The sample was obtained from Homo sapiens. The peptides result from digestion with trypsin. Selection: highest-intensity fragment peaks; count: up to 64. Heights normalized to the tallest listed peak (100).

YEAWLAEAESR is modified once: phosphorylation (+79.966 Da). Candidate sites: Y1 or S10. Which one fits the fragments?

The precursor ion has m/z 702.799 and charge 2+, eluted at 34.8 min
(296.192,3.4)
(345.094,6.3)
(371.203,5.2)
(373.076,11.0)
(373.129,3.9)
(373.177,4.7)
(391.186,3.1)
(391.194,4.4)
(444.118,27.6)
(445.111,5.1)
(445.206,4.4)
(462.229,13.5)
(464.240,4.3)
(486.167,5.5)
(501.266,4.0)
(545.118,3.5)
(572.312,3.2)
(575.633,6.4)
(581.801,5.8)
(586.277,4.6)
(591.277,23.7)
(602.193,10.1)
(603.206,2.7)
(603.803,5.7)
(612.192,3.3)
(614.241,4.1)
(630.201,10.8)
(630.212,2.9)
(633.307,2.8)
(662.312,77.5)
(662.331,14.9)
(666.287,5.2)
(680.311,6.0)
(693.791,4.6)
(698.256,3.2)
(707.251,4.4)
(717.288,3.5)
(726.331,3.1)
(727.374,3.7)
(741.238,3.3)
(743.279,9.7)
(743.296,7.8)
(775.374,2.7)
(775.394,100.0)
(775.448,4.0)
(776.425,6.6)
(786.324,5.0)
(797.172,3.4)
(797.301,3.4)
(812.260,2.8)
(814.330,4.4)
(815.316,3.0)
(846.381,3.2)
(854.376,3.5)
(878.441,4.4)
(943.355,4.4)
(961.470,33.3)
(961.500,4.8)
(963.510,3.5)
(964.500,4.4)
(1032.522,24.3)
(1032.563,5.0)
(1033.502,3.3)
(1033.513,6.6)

Y1 is the modified position, so the peptide reads Y[Phospho]EAWLAEAESR. Take y6+ at 662.312, y7+ at 775.394 and y8+ at 961.470: this evidence fits Y1 and not S10.

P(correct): 99%
Fragment assignments:
373.076 b2+
373.177 y3-H2O+
391.194 y3+
444.118 b3+
445.206 y4-NH3+
462.229 y4+
591.277 y5+
612.192 b4-H2O+
630.201 b4+
662.312 y6+
693.791 prec-H2O++
743.279 b5+
775.394 y7+
786.324 a6+
814.330 b6+
943.355 b7+
961.470 y8+
1032.522 y9+